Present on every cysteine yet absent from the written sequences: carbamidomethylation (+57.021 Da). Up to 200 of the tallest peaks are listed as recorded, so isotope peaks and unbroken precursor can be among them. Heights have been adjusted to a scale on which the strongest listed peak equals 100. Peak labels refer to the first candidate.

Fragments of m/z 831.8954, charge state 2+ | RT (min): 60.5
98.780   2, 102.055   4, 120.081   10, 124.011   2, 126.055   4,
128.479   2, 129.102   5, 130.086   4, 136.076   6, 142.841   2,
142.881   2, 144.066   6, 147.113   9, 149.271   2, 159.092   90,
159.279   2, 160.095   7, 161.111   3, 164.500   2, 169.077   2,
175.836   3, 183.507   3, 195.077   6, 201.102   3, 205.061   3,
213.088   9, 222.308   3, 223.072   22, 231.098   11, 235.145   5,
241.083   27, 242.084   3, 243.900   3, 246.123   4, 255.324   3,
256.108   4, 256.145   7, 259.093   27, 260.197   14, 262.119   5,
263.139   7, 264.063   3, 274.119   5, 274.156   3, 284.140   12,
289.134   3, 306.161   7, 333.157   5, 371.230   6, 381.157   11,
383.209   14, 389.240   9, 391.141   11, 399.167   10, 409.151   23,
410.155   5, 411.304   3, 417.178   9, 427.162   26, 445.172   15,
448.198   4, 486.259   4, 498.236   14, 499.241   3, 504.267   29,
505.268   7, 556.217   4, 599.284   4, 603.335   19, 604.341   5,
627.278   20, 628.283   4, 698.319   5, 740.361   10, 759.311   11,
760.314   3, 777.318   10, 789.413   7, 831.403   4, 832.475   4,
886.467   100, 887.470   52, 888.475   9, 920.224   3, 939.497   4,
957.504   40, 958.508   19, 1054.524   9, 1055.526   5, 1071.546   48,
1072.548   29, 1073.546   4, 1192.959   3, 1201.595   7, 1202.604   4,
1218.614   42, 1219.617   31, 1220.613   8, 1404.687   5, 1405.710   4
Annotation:
y1	147.113
y2	260.197
y3	389.240
y4	504.267
y5	603.335
y6	789.413
y7	886.467
y8	957.504
y9	1071.546
y10	1218.614
y11	1404.687
b2	259.093
b3	445.172
b6	777.318
y1-H2O	129.102
y1-NH3	130.086
y3-H2O	371.230
y4-H2O	486.259
y8-H2O	939.497
y9-NH3	1054.524
y10-NH3	1201.595
b2-H2O	241.083
b3-H2O	427.162
b6-H2O	759.311
a1	144.066
a2	231.098
a3	417.178
internal SW-CO	246.123
internal SW-H2O	256.108
internal PW-CO	256.145
internal FN	262.119
internal SW	274.119
internal PW	284.140
internal FNA	333.157
internal PWV	383.209
internal WFN	448.198
internal PWVD	498.236
internal PWVDE	627.278
internal PWVDEL	740.361
immonium E	102.055
immonium F	120.081
immonium W	159.092
immonium W 13C	160.095
b2-H2O 13C	242.084
internal PWVD 13C	499.241
y4 13C	505.268
y5 13C	604.341
internal PWVDE 13C	628.283
b6-H2O 13C	760.314
y7 13C	887.470
y7 13C2	888.475
y8 13C	958.508
y9-NH3 13C	1055.526
y9 13C	1072.548
y9 13C2	1073.546
y10-NH3 13C	1202.604
y10 13C	1219.617
y10 13C2	1220.613
Suggested sequence: (+42.01)-ESWFNAPWVDELK (probable)
Formula: C79H107N17O23; Calculated monoisotopic mass: 1661.7726 Da; Precursor error: +2.2 ppm; Share of listed intensity explained: 81%; Observed mass: 1661.776 Da

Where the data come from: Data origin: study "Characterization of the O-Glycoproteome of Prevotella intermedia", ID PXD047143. Derived from Prevotella intermedia ATCC 25611 = DSM 20706. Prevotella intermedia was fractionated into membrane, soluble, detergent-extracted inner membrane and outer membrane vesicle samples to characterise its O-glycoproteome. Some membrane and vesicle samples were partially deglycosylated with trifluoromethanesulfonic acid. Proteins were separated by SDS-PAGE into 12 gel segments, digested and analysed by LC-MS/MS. Conditions of this sample: strain: ATCC 25611. Protein cleavage by trypsin. Spectrometer: Orbitrap Fusion Lumos.